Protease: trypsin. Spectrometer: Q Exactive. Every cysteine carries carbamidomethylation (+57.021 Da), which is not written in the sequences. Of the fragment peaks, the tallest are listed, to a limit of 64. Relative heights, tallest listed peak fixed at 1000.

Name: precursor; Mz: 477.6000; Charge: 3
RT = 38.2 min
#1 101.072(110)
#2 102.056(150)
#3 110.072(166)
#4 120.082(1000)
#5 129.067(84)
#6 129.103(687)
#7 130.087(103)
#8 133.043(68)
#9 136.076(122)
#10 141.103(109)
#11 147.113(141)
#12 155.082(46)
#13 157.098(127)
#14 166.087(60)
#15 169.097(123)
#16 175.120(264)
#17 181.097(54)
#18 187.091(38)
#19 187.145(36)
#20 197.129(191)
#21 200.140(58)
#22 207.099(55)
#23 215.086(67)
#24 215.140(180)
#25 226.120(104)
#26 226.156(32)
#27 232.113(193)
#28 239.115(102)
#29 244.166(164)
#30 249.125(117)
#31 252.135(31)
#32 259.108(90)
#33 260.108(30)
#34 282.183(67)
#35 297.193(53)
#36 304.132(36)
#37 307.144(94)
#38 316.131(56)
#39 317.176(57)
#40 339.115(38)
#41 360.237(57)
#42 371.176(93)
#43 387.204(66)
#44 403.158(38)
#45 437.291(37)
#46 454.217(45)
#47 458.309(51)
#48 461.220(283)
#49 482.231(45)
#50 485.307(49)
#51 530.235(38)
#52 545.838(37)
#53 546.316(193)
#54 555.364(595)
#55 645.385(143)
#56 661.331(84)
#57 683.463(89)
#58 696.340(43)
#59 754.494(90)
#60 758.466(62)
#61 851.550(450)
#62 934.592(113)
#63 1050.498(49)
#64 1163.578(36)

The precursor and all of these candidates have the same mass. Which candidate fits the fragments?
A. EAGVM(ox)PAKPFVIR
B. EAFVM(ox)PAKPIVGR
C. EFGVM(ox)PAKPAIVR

Answer: C
Matched b and y fragment ions: 1 for A, 1 for B and 6 for C.

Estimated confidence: 0.99
Identified fragments: y1 (175.120); y4 (458.309); y5 (555.364); y6 (683.463); y7 (754.494); y8 (851.550); y9-CH4SO (934.592); b2-H2O (259.108); b3-H2O (316.131); a1 (102.056); a2 (249.125); int. PAI (282.183); int. PAK (297.193); int. GVM(ox) (304.132); immonium F (120.082)